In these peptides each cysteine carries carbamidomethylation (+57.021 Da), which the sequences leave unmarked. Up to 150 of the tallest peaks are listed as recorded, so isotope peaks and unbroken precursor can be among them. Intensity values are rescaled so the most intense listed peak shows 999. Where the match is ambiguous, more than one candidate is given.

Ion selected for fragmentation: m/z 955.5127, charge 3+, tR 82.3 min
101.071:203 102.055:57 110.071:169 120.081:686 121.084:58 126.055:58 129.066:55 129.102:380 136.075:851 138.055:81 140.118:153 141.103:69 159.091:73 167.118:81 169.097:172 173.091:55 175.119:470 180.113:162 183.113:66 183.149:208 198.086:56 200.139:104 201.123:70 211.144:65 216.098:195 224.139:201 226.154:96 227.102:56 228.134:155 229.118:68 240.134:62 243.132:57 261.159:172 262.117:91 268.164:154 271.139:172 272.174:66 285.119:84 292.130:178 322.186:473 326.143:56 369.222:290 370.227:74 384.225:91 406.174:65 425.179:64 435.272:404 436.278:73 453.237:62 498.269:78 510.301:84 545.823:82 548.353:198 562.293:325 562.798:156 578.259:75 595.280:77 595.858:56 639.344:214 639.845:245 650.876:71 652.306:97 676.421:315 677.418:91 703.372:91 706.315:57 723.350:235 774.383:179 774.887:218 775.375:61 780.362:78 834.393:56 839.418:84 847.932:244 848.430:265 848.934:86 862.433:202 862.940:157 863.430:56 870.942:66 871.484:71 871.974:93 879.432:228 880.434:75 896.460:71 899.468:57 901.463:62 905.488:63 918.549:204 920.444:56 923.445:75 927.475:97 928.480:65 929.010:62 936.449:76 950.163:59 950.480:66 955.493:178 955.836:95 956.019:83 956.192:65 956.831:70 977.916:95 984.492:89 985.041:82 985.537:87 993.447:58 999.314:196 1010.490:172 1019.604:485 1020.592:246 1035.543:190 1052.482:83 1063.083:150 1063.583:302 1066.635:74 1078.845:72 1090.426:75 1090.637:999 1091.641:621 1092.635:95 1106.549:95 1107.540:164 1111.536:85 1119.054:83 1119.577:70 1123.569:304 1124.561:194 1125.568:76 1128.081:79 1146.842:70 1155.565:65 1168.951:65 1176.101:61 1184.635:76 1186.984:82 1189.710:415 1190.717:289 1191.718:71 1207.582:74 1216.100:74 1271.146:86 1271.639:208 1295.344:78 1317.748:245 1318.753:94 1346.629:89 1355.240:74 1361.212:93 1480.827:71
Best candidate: LGVNNNQGVNIFNYQVATKQ[+0.9840]LLFRL
Probability: 90%
PTMs: deamidation on Q20; Calculated mass: 2863.5345 Da; Error: -6.3 ppm; Intensity explained: 37%; Backbone bonds with an ion: 12 of 24; Protein match: Rabankyrin-5 (ANKFY1, Q9P2R3); Species: Homo sapiens
Annotated peaks:
- y9, 1090.637
- immonium Y, 136.075
- immonium F, 120.081
- y9 M+1, 1091.641
- y8, 1019.604
- y10, 1189.710
- y3, 435.272
- b11, 1123.569
- y18^2 M+1, 1063.583
- y10 M+1, 1190.717
- b7-NH3, 723.350
- b9-NH3, 879.432
- immonium Q, 101.071
- y4, 548.353
- b10, 1010.490
- internal GVN, 271.139
- y18^2, 1063.083
- b11-NH3, 1106.549
- y9 M+2, 1092.635
- b4, 384.225
- y16^2 M+1, 985.537
- y9^2, 545.823
- y16^2, 985.041
- b5, 498.269
- b8-NH3, 780.362
- b6-NH3, 595.280
- b9-NH3 M+1, 880.434
- y3 M+1, 436.278
- y11-NH3^2, 650.876
- b9, 896.460
- y14^2, 871.484
- y10 M+2, 1191.718
- y12, 1480.827
- internal FNY, 425.179
- immonium F M+1, 121.084

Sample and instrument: The biological material was derived from Homo sapiens. The sample: extract: K-GG peptide immunoprecipitation; dose: 15 mg protein input. For these spectra the fragmentation method was HCD.